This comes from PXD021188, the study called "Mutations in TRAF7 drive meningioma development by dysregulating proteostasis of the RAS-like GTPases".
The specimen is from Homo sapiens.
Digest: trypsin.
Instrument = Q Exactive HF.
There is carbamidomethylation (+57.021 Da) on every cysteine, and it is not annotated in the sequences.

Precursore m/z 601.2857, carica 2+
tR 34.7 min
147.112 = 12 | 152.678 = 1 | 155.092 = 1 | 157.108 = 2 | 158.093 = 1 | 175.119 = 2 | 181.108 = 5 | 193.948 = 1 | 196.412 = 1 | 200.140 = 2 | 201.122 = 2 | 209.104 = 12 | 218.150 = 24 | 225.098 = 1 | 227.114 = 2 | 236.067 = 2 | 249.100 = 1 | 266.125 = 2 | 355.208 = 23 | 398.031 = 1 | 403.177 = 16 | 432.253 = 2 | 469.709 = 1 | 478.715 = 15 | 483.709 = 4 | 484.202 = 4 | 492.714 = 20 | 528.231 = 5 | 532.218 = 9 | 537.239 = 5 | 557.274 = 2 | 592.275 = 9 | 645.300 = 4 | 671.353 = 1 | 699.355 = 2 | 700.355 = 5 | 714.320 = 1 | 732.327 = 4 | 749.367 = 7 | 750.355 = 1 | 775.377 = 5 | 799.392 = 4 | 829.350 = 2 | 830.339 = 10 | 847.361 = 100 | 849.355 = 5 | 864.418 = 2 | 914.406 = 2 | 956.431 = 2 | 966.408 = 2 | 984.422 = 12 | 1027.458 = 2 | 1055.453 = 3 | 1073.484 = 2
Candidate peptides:
  RMDEISDHAK, confident
Mods: none; Elemental formula: C48H80N16O18S; Precursor error: +0.9 ppm; Bond coverage: 7 of 9; Source protein: Eukaryotic translation initiation factor 5 (EIF5, P55010); Protein's organism: Homo sapiens; Neutral mass: 1200.557 Da; Order taken from the database: R1-D3
Matched peaks:
y1	147.112
y2	218.150
y3	355.208
y5	557.274
y7	799.392
b3	403.177
b4	532.218
b5	645.300
b6	732.327
b7	847.361
b8	984.422
b8²⁺	492.714
b9	1055.453
b9²⁺	528.231
y2-H2O	200.140
y2-NH3	201.122
y9-H2O	1027.458
b6-H2O	714.320
b7-H2O	829.350
b7-NH3	830.339
b8-H2O	966.408
b8-H2O²⁺	483.709
b8-NH3²⁺	484.202
precursor-H2O²⁺	592.275
internal HA-CO	181.108
internal HA	209.104